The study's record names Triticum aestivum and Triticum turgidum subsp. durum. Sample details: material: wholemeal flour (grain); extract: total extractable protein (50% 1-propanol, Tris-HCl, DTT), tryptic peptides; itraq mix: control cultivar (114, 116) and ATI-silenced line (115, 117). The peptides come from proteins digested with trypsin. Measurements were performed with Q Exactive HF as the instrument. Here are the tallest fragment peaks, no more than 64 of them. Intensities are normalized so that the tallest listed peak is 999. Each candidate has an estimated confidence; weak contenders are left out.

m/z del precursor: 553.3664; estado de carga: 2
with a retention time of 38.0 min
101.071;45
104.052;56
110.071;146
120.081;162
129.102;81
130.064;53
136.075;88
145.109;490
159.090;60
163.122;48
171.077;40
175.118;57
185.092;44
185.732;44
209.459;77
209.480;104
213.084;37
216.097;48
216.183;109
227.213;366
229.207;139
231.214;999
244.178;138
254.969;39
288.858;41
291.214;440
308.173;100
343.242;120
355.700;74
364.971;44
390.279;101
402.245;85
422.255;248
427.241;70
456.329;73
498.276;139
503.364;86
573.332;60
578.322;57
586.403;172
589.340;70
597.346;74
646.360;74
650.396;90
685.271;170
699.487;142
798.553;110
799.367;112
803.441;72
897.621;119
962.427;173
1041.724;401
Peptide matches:
1. (+144.10)-VVIM(+15.99)LVK(+144.10) | almost certain, 99%
Modified residues: an iTRAQ 4-plex tag on the N-terminus, oxidation on M4 and an iTRAQ 4-plex tag on K7
Formula: C46[13C]6H96N10[15N]2O11S
Precursor error: -0.2 ppm
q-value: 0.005
Precursor neutral mass: 1104.718 Da
Order not fixed by the main ion series: none
Annotated peaks:
291.214	y1+
390.279	y2+
503.364	y3+
650.396	y4+
244.178	b1+
343.242	b2+
456.329	b3+
586.403	y4-CH4SO+
699.487	y5-CH4SO+
798.553	y6-CH4SO+
216.183	a1+
104.052	M immonium
145.109	intact tag